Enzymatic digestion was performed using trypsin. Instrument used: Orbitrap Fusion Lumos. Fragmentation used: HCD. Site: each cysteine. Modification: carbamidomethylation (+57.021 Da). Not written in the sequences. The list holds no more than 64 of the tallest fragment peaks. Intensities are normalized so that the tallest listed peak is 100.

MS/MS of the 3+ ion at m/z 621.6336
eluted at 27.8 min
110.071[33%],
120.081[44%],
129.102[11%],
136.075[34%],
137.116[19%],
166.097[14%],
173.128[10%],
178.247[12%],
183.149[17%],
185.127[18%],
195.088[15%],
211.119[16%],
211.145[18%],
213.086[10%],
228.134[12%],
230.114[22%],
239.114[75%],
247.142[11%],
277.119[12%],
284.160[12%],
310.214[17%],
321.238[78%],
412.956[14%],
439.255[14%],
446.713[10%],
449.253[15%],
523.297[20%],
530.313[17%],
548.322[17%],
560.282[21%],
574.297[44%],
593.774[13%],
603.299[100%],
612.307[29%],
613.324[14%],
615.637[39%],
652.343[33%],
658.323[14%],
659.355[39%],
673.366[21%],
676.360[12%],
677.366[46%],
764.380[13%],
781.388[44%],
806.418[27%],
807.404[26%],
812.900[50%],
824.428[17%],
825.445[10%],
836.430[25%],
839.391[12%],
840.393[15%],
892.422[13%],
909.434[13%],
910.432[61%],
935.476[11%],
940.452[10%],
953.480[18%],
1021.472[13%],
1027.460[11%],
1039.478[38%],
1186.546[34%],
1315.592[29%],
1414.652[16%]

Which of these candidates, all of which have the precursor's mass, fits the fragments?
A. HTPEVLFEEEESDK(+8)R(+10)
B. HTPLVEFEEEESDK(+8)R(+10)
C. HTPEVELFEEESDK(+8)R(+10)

B - HTPLVEFEEEESDK(+8)R(+10).

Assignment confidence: firm
Assigned peaks: 110.071: imm. H, 120.081: imm. F, 183.149: internal-PL-CO, 185.127: y1, 211.119: a2, 211.145: internal-PL, 239.114: b2, 277.119: internal-EF, 310.214: internal-PLV, 321.238: y2, 439.255: internal-PLVE, 446.713: y7-H2O++, 449.253: b4, 523.297: y4, 530.313: b5-H2O, 548.322: b5, 593.774: y9++, 615.637: p-H2O+++, 652.343: y5, 659.355: b6-H2O, 677.366: b6, 764.380: y12++, 781.388: y6, 806.418: b7-H2O, 812.900: y13++, 824.428: b7, 892.422: y7-H2O, 910.432: y7, 935.476: b8-H2O, 953.480: b8, 1021.472: y8-H2O, 1039.478: y8, 1186.546: y9, 1315.592: y10, 1414.652: y11